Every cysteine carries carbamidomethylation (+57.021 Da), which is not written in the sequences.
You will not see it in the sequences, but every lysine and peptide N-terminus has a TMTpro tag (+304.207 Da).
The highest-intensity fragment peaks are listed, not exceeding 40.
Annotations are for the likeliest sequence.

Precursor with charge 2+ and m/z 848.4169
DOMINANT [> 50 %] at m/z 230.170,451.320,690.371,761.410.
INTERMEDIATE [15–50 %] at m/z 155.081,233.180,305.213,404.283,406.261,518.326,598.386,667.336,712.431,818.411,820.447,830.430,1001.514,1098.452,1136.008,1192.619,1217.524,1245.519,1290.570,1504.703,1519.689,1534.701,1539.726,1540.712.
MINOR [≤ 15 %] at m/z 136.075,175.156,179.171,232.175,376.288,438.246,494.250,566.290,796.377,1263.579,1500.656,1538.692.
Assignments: 451.320 = y1, 598.386 = y2, 712.431 = y3, 1001.514 = y5, 1290.570 = y7, 406.261 = b1, 566.290 = b2, 1098.452 = b6, 1245.519 = b7, 667.336 = a3, 1217.524 = a7, 305.213 = intact tag
Peptide call: TCEECNFK
Chance of being right: 0.99
Competing matches: none found
Modified residues: only the fixed ones
Chemical formula: C59[13C]14H116N14[15N]4O23S2
Theoretical neutral mass: 1694.8253 Da
Precursor error: -3.6 ppm
Share of listed intensity explained: 37%
Bonds covered: 6 of 7
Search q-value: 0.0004
Precursor neutral mass: 1694.819 Da
Order not fixed by the main ion series: E4-C5

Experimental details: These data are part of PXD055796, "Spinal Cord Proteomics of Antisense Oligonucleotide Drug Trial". The biological material was derived from Homo sapiens. Recorded for this sample: run type: fraction series; material: spinal cord tissue; extract: high-pH reversed-phase peptide fraction; fraction: 62. Peptides were generated by digestion with trypsin. How were the spectra acquired? On Orbitrap Astral, using HCD.